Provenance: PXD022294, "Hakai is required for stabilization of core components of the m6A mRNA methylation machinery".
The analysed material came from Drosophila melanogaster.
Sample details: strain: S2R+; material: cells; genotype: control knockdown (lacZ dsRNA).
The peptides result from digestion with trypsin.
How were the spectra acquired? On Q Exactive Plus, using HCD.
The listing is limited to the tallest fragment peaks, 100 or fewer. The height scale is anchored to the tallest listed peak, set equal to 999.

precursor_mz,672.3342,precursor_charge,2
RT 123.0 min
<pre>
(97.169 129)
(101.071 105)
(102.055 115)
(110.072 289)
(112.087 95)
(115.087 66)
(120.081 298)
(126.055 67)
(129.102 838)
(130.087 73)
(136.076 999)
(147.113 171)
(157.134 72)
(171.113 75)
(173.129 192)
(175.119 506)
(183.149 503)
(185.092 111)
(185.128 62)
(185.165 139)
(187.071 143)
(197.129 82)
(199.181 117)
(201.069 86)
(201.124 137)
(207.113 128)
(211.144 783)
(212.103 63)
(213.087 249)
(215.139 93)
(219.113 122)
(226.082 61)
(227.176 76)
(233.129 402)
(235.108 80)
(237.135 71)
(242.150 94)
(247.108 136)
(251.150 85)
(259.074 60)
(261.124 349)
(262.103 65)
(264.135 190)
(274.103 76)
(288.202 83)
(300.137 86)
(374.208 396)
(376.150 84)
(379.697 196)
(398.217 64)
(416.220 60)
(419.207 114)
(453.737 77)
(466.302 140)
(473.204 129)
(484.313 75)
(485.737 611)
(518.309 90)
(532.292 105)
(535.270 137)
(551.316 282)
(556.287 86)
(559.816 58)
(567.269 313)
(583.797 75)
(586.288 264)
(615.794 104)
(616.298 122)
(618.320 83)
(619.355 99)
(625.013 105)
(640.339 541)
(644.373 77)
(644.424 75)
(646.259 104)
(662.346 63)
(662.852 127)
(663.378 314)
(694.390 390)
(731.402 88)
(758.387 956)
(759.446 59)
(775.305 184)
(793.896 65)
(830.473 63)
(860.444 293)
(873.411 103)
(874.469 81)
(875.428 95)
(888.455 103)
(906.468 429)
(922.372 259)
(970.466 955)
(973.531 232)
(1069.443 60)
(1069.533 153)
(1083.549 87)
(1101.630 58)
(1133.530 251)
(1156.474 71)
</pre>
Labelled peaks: {"175.119": "y1", "419.207": "y3", "532.292": "y4", "758.387": "y6", "379.697": "y6++", "873.411": "y7", "970.466": "y8", "485.737": "y8++", "1133.530": "y9", "567.269": "y9++", "615.794": "y10++", "211.144": "b2", "374.208": "b3", "586.288": "b5", "694.390": "y6-CH4SO", "906.468": "y8-CH4SO", "453.737": "y8-CH4SO++", "1069.533": "y9-CH4SO", "535.270": "y9-CH4SO++", "583.797": "y10-CH4SO++", "183.149": "a2", "640.339": "parent-CH4SO++", "376.150": "internal-YPD", "473.204": "internal-PYPD", "102.055": "immonium E", "112.087": "immonium R-NH3", "136.076": "immonium Y", "616.298": "y10++ 13C"}
Ranked matches:
#1 LPYPDPELPM(ox)R | 0.99
Mods: oxidation on M10
Molecular formula: C61H94N14O18S
Calculated monoisotopic mass: 1342.6591 Da
Explained intensity: 50%
Cleavages seen: 8 of 10
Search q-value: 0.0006
From protein: Ubiquitin carboxyl-terminal hydrolase (Usp5, Q9VZU7)
Position in protein: 137-147
Precursor neutral mass: 1342.654 Da
Stretches of unproven order: P6-E7, P9-M10